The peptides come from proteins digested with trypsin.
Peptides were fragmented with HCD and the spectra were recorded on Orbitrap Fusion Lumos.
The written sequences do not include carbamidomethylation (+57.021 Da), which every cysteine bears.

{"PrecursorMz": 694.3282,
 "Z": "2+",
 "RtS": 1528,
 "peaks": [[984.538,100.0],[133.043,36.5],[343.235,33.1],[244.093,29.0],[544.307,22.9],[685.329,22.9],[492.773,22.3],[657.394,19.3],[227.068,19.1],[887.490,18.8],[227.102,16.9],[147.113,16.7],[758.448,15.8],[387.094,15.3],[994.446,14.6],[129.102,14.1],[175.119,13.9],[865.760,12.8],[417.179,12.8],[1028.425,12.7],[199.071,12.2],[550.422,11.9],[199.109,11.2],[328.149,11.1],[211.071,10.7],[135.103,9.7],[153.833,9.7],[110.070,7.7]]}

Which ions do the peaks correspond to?
y9 = 984.54 | immonium C(cam) = 133.04 | y3 = 343.24 | b2 = 244.09 | y5 = 544.31 | precursor-H2O++ = 685.33 | y9++ = 492.77 | y6 = 657.39 | b2-NH3 = 227.07 | y8 = 887.49 | int. PE = 227.10 | y1 = 147.11 | y7 = 758.45 | b3-NH3 = 387.09 | y1-H2O = 129.10 | int. PE-CO = 199.11 | int. PET = 328.15

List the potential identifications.
QDCPETLSNPVK
Estimated confidence: 99%

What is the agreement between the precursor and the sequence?
Calculated m/z 694.3297 implies an error of -2.2 ppm.

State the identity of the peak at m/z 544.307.
That peak, m/z 544.307, is y5: the last 5 residues (SNPVK), charge 1+.